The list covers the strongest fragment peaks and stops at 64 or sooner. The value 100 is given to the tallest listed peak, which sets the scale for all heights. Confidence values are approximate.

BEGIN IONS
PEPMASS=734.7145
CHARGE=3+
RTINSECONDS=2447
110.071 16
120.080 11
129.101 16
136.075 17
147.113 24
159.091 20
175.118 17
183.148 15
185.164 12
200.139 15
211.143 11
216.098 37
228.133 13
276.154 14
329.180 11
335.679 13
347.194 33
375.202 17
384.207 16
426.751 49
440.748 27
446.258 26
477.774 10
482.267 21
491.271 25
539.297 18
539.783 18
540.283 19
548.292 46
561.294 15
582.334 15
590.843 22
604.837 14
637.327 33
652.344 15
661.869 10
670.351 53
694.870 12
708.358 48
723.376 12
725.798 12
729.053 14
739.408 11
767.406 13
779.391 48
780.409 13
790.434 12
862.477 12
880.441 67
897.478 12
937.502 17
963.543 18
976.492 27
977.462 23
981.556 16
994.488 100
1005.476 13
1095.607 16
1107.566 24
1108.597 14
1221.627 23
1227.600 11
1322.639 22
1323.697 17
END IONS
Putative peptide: (+42.01)-LRKDDPLTNLNTAFDVAEK
Assignment confidence: almost certain
Other candidates: n/a
Explained intensity: 68%
Protein: Alpha-actinin-1 (ACTN1, P12814)
Location: 196-214
Measured neutral mass: 2201.122 Da
Order not shown by the fragments: L1-D5
Peaks accounted for: 120.080 -> Imm-F, 129.101 -> y1-H2O+, 147.113 -> y1+, 183.148 -> internal PL-CO, 200.139 -> internal NL-CO, 211.143 -> internal PL, 216.098 -> internal TN, 228.133 -> internal NL, 276.154 -> y2+, 329.180 -> y3-H2O+, 335.679 -> b5++, 347.194 -> y3+, 375.202 -> b6-H2O++, 384.207 -> b6++, 440.748 -> b7++, 446.258 -> y4+, 482.267 -> b8-H2O++, 491.271 -> b8++, 539.297 -> b9-H2O++, 539.783 -> b9-NH3++, 540.283 -> b9-NH3++ isotope, 548.292 -> b9++, 561.294 -> y5+, 604.837 -> b10++, 652.344 -> b5-H2O+, 670.351 -> b5+, 708.358 -> y6+, 729.053 -> p-NH3+++, 739.408 -> a6+, 767.406 -> b6+, 779.391 -> y7+, 862.477 -> b7-H2O+, 880.441 -> y8+, 977.462 -> y9-NH3+, 994.488 -> y9+, 1107.566 -> y10+, 1221.627 -> y11+, 1322.639 -> y12+

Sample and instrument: The sample under study is from Homo sapiens. The proteins had been digested by trypsin. Fragmentation by HCD.